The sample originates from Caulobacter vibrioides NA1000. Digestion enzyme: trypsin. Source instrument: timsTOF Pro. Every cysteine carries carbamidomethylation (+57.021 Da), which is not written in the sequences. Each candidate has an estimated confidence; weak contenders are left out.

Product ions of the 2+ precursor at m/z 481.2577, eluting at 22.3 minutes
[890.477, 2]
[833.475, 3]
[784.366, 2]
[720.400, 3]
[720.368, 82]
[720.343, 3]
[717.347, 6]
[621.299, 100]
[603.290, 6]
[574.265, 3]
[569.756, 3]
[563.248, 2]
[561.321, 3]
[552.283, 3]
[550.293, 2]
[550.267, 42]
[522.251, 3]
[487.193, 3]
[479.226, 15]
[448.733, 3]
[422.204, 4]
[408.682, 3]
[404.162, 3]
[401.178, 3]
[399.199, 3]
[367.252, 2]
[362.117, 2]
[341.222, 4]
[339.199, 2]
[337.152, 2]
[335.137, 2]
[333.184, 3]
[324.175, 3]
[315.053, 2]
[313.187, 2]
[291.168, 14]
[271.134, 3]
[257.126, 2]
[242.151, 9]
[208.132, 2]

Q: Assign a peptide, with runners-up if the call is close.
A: AGIVAAGMGSK, firm

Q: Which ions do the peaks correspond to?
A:
b3 242.151
y3 291.168
b4 341.222
y4 422.204
y5 479.226
y6 550.267
y7-H2O 603.290
y7 621.299
y8 720.368
y10 890.477

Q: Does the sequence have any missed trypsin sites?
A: Zero.

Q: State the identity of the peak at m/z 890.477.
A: What appears at m/z 890.477 is y10, namely the last 10 residues (GIVAAGMGSK), charge 1+.

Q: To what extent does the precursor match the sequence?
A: Referenced to the computed m/z of 481.2604, the error is -5.6 ppm.